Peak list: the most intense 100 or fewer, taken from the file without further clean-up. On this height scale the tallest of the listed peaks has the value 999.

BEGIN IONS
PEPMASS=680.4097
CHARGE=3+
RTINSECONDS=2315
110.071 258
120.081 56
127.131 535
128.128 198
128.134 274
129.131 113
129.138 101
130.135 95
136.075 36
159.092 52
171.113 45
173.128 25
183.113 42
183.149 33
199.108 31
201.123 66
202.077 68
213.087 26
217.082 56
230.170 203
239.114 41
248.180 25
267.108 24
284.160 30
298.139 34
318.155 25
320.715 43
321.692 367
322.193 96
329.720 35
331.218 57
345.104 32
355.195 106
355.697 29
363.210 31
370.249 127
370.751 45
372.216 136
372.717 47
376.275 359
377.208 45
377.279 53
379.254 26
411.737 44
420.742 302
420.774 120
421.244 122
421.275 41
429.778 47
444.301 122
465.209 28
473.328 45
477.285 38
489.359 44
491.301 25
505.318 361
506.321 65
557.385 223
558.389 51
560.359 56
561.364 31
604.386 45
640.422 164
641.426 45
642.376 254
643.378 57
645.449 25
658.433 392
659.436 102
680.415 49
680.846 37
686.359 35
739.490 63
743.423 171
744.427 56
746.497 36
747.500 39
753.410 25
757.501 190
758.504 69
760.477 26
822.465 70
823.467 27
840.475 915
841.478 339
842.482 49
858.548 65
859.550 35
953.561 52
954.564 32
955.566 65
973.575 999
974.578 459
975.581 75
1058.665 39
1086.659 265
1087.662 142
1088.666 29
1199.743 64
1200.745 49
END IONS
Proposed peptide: [+229.1629]-TILTVTDIIPTHEK[+229.1629]
How sure: 0.99
Elemental formula: C87[13C]8H161N19[15N]2O27; Calculated mass: 2038.2080 Da; Precursor error: -0.4 ppm; Bonds covered: 13 of 13; Measured neutral mass: 2038.207 Da; Specificity: one end was not made by the enzyme
Fragment annotation:
ion	m/z
b7	973.575
y5	840.475
reporter	127.131
b7 M+1	974.578
b4	658.433
y3++	321.692
y2	505.318
y1	376.275
y5 M+1	841.478
y5++	420.742
reporter	128.134
b8	1086.659
immonium H	110.071
y3	642.376
b3	557.385
cleaved tag	230.170
reporter	128.128
b5	757.501
y4	743.423
b4-H2O	640.422
b8 M+1	1087.662
y4++	372.216
y5++ M+1	421.244
b2	444.301
reporter	129.131
b4 M+1	659.436
reporter	129.138
y3++ M+1	322.193
reporter	130.135
b7 M+2	975.581
y5-H2O	822.465
b5 M+1	758.504
int TV	201.123
b6	858.548
y2 M+1	506.321
b7-H2O	955.566
b9	1199.743
b5-H2O	739.490
b1	331.218
y3 M+1	643.378
y4 M+1	744.427
int TD	217.082
y1 M+1	377.279
y6	953.561
b3 M+1	558.389
b9 M+1	1200.745
y5 M+2	842.482
y4++ M+1	372.717
int PT-CO	171.113
b4-H2O M+1	641.426
y5-H2O++	411.737
int TV-H2O	183.113
int TH	239.114
a8	1058.665
y6++	477.285
b6 M+1	859.550
y6 M+1	954.564
int PT	199.108
y4-H2O++	363.210
b8 M+2	1088.666
int PTHE	465.209
y5-H2O M+1	823.467
int TV-CO	173.128
int HE	267.108

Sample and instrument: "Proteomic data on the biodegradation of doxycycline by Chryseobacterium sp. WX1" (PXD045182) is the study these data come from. Source organism: Chryseobacterium sp. P567. Cleaved with trypsin. Tandem mass spectra were obtained on Orbitrap Exploris 480 by means of HCD fragmentation.